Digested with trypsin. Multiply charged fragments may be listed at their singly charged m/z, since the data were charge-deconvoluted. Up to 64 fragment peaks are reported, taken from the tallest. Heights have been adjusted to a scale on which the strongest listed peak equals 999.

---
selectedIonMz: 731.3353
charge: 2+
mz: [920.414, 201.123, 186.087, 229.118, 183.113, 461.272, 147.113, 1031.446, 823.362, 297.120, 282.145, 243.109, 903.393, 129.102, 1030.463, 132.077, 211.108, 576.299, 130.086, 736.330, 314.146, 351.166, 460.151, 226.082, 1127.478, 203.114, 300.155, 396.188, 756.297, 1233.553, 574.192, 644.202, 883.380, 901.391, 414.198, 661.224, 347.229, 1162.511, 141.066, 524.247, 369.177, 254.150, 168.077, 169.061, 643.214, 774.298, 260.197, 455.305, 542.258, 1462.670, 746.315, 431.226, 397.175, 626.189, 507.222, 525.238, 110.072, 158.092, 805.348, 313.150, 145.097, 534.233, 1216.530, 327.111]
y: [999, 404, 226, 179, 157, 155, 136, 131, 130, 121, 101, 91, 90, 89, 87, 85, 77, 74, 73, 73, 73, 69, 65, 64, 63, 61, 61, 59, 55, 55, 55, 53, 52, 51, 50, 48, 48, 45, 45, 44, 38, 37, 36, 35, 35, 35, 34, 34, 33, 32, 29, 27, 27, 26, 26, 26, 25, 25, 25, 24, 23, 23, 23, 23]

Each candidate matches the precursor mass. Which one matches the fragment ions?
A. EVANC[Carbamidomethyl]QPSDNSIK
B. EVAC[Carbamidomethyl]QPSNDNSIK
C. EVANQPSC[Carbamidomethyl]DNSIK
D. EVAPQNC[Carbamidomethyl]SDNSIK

C, EVANQPSC[Carbamidomethyl]DNSIK. The counts of b and y ions that match are 10 for A, 9 for B, 14 for C and 10 for D.

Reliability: high, 99%
Peak annotations: 129.102 [y1-H2O], 130.086 [y1-NH3], 147.113 [y1], 158.092 [int(AN-CO)], 186.087 [int(AN)], 201.123 [a2], 211.108 [b2-H2O], 229.118 [b2], 243.109 [int(NQ)], 260.197 [y2], 282.145 [b3-H2O], 300.155 [b3], 313.150 [int(QPS)], 314.146 [int(ANQ)], 347.229 [y3], 396.188 [b4-H2O], 397.175 [b4-NH3], 414.198 [b4], 460.151 [int(PSC[Carbamidomethyl]D)], 461.272 [y4], 524.247 [b5-H2O], 542.258 [b5], 574.192 [int(PSC[Carbamidomethyl]DN)], 576.299 [y5], 661.224 [int(PSC[Carbamidomethyl]DNS)], 736.330 [y6], 805.348 [y7-H2O], 823.362 [y7], 903.393 [y8-NH3], 920.414 [y8], 1030.463 [y9-H2O], 1031.446 [y9-NH3], 1162.511 [y10], 1216.530 [y11-NH3], 1233.553 [y11]